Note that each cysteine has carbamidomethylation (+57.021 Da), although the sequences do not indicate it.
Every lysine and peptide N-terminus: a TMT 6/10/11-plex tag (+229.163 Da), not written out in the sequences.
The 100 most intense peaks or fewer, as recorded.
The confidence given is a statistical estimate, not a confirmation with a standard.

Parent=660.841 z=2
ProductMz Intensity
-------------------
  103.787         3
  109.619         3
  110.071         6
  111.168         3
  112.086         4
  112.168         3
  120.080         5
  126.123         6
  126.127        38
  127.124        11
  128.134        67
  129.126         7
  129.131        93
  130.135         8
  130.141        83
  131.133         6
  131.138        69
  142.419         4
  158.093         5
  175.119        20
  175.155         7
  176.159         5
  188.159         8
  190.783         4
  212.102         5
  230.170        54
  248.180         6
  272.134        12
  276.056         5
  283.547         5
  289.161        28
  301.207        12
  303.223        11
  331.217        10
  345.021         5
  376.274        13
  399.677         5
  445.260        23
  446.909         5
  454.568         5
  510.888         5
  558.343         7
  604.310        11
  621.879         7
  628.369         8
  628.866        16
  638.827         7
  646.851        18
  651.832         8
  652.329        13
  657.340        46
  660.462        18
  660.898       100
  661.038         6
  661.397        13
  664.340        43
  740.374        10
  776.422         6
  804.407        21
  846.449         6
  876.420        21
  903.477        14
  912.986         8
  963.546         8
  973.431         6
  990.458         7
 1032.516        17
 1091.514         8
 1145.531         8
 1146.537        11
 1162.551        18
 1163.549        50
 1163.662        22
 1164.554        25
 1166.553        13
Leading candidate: TNPDFVENR [very high, 99%]
Chemical formula: C54[13C]4H90N15[15N]O19
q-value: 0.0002
Organism: Felis catus
Neutral mass: 1319.667 Da
Order taken from the database: P3-D4
Identified fragments:
- 129.131: tag reporter
- 130.141: tag reporter
- 131.138: tag reporter
- 128.134: tag reporter
- 230.170: intact tag
- 657.340: b4
- 664.340: y5
- 126.127: tag reporter
- 289.161: y2
- 445.260: b2
- 876.420: y7
- 804.407: b5
- 175.119: y1
- 1032.516: b7
- 903.477: b6
- 652.329: p-NH3++
- 272.134: y2-NH3
- 303.223: a1
- 127.124: tag reporter
- 331.217: b1
- 651.832: p-H2O++
- 130.135: tag reporter
- 129.126: tag reporter
- 990.458: y8
- 973.431: y8-NH3
- 131.133: tag reporter
- 126.123: tag reporter
- 158.093: y1-NH3
- 212.102: int(NP)
- 120.080: immonium F
- 112.086: immonium R-NH3

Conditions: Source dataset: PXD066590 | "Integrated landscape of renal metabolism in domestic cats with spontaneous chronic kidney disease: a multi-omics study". Sample: Felis catus. Recorded for this sample: material: kidney cortex. Protease: trypsin. Which instrument? Orbitrap Fusion Lumos.